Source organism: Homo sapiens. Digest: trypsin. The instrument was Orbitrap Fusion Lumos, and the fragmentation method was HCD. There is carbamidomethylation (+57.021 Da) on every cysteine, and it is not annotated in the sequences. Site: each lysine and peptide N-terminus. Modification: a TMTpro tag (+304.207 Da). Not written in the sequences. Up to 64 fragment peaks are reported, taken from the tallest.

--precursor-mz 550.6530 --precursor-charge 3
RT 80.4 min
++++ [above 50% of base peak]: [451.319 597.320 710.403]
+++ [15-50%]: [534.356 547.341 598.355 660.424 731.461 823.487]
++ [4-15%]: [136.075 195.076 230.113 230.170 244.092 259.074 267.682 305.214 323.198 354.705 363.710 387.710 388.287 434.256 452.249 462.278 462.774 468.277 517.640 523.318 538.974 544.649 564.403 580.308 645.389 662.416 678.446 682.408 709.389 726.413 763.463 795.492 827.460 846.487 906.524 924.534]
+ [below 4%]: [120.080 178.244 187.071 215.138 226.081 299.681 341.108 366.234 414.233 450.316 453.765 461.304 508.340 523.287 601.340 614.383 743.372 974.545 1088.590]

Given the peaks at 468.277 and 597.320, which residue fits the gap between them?
A residue mass of 129.043, that of glutamate (E), matches the observed gap of 129.043.

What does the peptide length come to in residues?
The peptide is 8 residues long.

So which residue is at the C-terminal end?
The residue is lysine (K).

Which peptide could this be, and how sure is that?
1. YELLTQM(ox)K 0.99

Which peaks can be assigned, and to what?
451.319 = y1, 710.403 = b3, 597.320 = b2, 823.487 = b4, 598.355 = y2, 534.356 = y2-CH4SO, 468.277 = b1, 230.113 = internal-TQ, 305.214 = cleaved tag, 726.413 = y3, 827.460 = y4, 906.524 = b5-H2O, 267.682 = y2-CH4SO++, 544.649 = parent-H2O+++, 136.075 = Y immonium, 924.534 = b5, 709.389 = y3-NH3, 682.408 = a3, 763.463 = y4-CH4SO, 662.416 = y3-CH4SO, 363.710 = y3++, 795.492 = a4, 215.138 = internal-LT, 414.233 = y4++, 299.681 = y2++

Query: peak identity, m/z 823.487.
m/z 823.487 is labelled b4, which refers to the first 4 residues (YELL), charge 1+.

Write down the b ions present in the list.
b1, b2, b3, b4 and b5.

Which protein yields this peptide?
Vacuolar protein sorting-associated protein 37A (VPS37A, Q8NEZ2), residues 301 to 308.

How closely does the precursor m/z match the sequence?
That is an error of +1.0 ppm, since the calculated m/z is 550.6525.